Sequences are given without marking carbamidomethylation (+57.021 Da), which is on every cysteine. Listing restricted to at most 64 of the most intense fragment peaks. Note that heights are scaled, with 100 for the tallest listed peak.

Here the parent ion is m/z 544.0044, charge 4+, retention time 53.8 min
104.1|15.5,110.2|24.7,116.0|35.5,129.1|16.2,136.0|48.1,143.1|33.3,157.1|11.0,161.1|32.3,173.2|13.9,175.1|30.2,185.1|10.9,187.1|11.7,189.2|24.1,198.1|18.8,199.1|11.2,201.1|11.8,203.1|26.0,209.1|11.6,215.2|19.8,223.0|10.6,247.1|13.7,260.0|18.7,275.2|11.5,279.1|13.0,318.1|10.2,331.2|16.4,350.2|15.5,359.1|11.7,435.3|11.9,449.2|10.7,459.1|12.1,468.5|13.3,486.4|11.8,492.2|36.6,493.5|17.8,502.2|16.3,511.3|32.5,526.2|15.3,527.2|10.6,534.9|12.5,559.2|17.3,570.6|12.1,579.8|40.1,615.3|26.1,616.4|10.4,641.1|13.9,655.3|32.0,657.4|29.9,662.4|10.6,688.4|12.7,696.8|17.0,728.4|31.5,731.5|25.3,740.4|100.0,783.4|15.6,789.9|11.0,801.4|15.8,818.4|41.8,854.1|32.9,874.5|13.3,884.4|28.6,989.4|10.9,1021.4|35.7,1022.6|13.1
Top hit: STM(+15.99)MAGVSYAHHTQYGFLR
Estimated confidence: fair
Other possibilities: STMM(+15.99)AGVSYAHHTQYGFLR, speculative
Peak assignments (top candidate): 104.1 (imm. M); 110.2 (imm. H); 136.0 (imm. Y); 157.1 (y1-18); 161.1 (a2); 175.1 (y1); 318.1 (b3-18); 435.3 (y3); 492.2 (y4); 511.3 (y8^2+); 579.8 (y9^2+); 615.3 (y10^2+); 655.3 (y5); 696.8 (y11^2+); 740.4 (y12^2+); 783.4 (y6); 789.9 (y13^2+); 818.4 (y14^2+); 854.1 (y15^2+); 884.4 (y7); 1021.4 (y8)

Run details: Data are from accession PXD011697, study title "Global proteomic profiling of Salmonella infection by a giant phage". The origin of the sample is Salmonella phage SPN3US. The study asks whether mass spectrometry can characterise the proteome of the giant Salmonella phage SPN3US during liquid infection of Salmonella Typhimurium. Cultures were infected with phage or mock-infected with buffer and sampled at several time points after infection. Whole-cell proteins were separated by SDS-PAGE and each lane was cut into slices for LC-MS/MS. Experimental condition: material: cells; medium: M9CA medium with glucose. The digestion used trypsin. Acquisition was done on Orbitrap Fusion Lumos. Low-resolution MS/MS; allow 0.5 m/z on fragment masses.